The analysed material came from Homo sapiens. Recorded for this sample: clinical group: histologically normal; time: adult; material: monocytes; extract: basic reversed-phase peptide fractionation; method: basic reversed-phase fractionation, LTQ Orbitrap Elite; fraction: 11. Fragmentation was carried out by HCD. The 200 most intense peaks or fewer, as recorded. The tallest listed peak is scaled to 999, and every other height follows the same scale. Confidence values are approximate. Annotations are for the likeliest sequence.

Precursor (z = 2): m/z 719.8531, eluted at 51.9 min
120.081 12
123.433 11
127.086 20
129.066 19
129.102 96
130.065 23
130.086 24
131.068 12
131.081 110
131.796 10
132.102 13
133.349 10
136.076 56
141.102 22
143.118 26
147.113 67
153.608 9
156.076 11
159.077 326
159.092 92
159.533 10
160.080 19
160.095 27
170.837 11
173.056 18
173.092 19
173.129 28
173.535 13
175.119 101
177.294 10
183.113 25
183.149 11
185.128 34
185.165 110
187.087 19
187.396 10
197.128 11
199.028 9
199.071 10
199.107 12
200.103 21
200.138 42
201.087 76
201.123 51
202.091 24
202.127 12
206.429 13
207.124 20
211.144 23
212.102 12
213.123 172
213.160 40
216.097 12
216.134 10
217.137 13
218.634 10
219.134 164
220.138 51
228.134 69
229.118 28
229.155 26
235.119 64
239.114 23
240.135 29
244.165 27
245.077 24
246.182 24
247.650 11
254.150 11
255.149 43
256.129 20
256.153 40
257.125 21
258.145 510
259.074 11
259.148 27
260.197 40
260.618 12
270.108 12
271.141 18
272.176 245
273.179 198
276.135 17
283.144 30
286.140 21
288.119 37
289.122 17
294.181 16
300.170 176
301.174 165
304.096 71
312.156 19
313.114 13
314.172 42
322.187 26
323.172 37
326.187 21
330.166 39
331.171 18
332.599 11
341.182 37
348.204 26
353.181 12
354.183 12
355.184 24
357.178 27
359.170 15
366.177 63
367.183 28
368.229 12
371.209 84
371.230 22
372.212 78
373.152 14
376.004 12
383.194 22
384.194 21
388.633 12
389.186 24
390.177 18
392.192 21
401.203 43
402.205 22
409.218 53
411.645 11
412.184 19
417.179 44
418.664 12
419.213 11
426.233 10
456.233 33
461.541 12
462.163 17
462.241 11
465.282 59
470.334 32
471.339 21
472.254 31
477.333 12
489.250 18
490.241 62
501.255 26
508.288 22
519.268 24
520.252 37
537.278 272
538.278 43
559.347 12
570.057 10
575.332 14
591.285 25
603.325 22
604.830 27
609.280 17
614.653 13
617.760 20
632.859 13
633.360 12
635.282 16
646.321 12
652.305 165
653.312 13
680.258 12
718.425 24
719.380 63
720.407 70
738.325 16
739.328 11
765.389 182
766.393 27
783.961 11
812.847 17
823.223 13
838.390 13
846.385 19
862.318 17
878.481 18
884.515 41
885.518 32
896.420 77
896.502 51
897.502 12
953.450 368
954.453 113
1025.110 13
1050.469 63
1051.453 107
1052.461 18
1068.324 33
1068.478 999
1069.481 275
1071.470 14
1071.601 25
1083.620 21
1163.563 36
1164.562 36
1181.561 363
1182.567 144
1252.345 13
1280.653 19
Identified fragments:
m/z 1068.478: y9
m/z 258.145: b3
m/z 953.450: y8
m/z 1181.561: y10
m/z 159.077: b2
m/z 1069.481: y9 isotope
m/z 537.278: y4
m/z 765.389: y6
m/z 652.305: y5
m/z 1182.567: y10 isotope
m/z 954.453: y8 isotope
m/z 131.081: a2
m/z 185.165: internal VL-28
m/z 1051.453: y9-17
m/z 175.119: y1
m/z 304.096: internal N[Deamidated]GM
m/z 1050.469: y9-18
m/z 409.218: y3
m/z 201.123: internal LN[Deamidated]-28
m/z 417.179: internal LN[Deamidated]GM
m/z 538.278: y4 isotope
m/z 213.160: internal VL
m/z 520.252: y4-17
m/z 240.135: b3-18
m/z 229.118: internal LN[Deamidated]
m/z 357.178: internal LDQ
m/z 766.393: y6 isotope
m/z 259.148: b3 isotope
m/z 322.187: y2
m/z 591.285: y10^2
m/z 519.268: y4-18
m/z 383.194: y6^2
m/z 371.230: b4
m/z 392.192: y3-17
m/z 286.140: internal LN[Deamidated]G
m/z 160.080: b2 isotope
m/z 1052.461: y9-17 isotope
m/z 173.056: internal N[Deamidated]G
m/z 635.282: y5-17
m/z 653.312: y5 isotope
m/z 202.127: internal LN[Deamidated]-28 isotope
m/z 120.081: imm. F
m/z 216.097: internal QS
Matches:
* SAVLN[Deamidated]GMLDQSFR (99%)
PTMs: deamidation on N5; Elemental formula: C61H99N17O21S; Monoisotopic mass: 1437.6922 Da; Matched intensity: 50%; Taxon: Homo sapiens; Observed mass: 1437.692 Da